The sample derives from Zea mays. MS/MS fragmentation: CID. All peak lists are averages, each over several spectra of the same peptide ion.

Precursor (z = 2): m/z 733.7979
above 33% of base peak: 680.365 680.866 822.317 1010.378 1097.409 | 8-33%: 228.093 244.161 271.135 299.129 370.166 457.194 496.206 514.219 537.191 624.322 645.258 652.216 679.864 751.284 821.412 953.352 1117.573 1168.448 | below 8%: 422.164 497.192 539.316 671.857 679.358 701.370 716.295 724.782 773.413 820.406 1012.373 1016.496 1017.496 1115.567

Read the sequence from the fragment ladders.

The 2+ precursor ion, m/z 733.7979, has neutral mass 1465.581 Da.

Series: y; read from: C-terminus; start: water plus a proton (19.018):
y ion 422.164: +403.146 = a gap that this step does not resolve
y ion 537.191: +115.027 = D
y ion 652.216: +115.025 = D
y ion 751.284: +99.068 = V
y ion 822.317: +71.033 = A
y ion 953.352: +131.035 = M
y ion 1010.378: +57.026 = G
y ion 1097.409: +87.031 = S
y ion 1168.448: +71.039 = A
Step from the final y ion to the whole peptide (MH+): 298.14 = a gap that this step does not resolve

b ladder, read from the N-terminal end, beginning with a proton (1.007):
b ion 228.093: +227.086 = a gap that this step does not resolve
b ion 299.129: +71.036 = A
b ion 370.166: +71.037 = A
b ion 457.194: +87.028 = S
b ion 514.219: +57.025 = G
b ion 645.258: +131.039 = M
b ion 716.295: +71.037 = A

Reading, N- to C-terminus: <227.086>AASGMAVDD<403.146> (unresolved stretches are given as masses).

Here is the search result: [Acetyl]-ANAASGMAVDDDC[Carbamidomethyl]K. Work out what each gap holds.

227.086: [Acetyl]-AN, 227.091 by calculation
403.146: DC[Carbamidomethyl]K, 403.153 by calculation
Peptide mass: 1465.581 Da (calculated).

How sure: 0.99
Interpreted peaks: y10 at 1097.409, y7 at 822.317, y9 at 1010.378, y6 at 751.284, b3 at 299.129, y5 at 652.216, b4 at 370.166, y11 at 1168.448, b6 at 514.219, b6-H2O at 496.206, y8 at 953.352, b7 at 645.258, b2 at 228.093, y4 at 537.191, a3 at 271.135, b5 at 457.194, y3 at 422.164, b6-NH3 at 497.192, p-H2O 2+ at 724.782, b8 at 716.295